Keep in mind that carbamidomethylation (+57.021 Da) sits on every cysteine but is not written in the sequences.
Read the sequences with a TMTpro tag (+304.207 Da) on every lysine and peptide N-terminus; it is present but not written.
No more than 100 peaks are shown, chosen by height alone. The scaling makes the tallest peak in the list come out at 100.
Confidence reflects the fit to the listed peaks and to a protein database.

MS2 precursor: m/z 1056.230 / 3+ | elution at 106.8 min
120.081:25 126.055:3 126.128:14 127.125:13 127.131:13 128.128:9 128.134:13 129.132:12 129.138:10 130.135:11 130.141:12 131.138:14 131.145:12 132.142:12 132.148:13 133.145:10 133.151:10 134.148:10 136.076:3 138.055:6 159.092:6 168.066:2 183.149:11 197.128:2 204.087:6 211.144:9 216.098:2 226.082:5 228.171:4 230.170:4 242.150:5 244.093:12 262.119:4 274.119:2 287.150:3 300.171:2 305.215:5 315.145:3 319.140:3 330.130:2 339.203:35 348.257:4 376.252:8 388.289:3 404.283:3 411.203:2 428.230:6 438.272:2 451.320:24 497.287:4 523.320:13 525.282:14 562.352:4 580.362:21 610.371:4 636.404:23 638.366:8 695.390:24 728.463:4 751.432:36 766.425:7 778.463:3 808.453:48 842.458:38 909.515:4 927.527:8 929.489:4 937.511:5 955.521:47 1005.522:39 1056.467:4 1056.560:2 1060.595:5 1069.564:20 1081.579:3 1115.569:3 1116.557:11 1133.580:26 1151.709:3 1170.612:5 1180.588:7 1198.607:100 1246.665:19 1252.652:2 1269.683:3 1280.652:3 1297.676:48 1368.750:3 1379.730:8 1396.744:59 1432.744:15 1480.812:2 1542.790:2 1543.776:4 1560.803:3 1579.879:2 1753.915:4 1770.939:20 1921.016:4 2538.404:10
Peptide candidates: {"AFLDGFNEVVPLQWLQYFDEK": "99%"}
Modifications: only the fixed ones | Formula: C139[13C]14H222N28[15N]4O40 | Monoisotopic mass: 3165.6672 Da | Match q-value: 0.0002 | Protein match: NEDD4-like E3 ubiquitin-protein ligase WWP1 (Wwp1, F7FIK1) | Position in protein: 821-841 | Taxon: Rattus norvegicus | Neutral mass: 3165.668 Da
What each peak is:
b8+	1198.607
b10+	1396.744
b9+	1297.676
b5+	808.453
b6+	955.521
y5+	1005.522
y4+	842.458
b4+	751.432
internal PLQ	339.203
y6+	1133.580
immonium F	120.081
y3+	695.390
y1+	451.320
b3+	636.404
y2+	580.362
y11+	1770.939
b7+	1069.564
y7+	1246.665
y8+	1432.744
internal PLQW	525.282
reporter ion	131.138
reporter ion	126.128
reporter ion	127.125
b2+	523.320
reporter ion	128.134
reporter ion	132.148
reporter ion	127.131
reporter ion	132.142
reporter ion	129.132
reporter ion	131.145
reporter ion	130.141
internal NE	244.093
y6-NH3+	1116.557
reporter ion	130.135
internal PL-CO	183.149
reporter ion	133.151
reporter ion	134.148
reporter ion	133.145
reporter ion	129.138
reporter ion	128.128
internal PL	211.144
a6+	927.527
internal PLQWL	638.366
b1+	376.252
b8-H2O+	1180.588
internal PLQWLQ	766.425
internal LQW	428.230
immonium W	159.092
b6-H2O+	937.511
whole tag	305.215
internal NE-H2O	226.082
internal LQ	242.150
a8+	1170.612
a1+	348.257
y2-H2O+	562.352
internal FN	262.119
y11-NH3+	1753.915
b14+	1921.016
y9-NH3+	1543.776
internal QW	315.145
y9+	1560.803
a9+	1269.683
a10+	1368.750
y6-H2O+	1115.569
immonium Y	136.076
internal QW-CO	287.150
internal GFN	319.140
b9-NH3+	1280.652
internal NE-CO	216.098
internal VPLQ	438.272
y9-H2O+	1542.790
internal VP	197.128
internal WL	300.171

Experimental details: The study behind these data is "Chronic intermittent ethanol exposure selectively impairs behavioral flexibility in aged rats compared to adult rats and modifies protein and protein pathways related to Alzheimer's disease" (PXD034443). The biological material was derived from Rattus norvegicus. Cleavage enzyme: trypsin. Measurements were performed with Q Exactive HF as the instrument.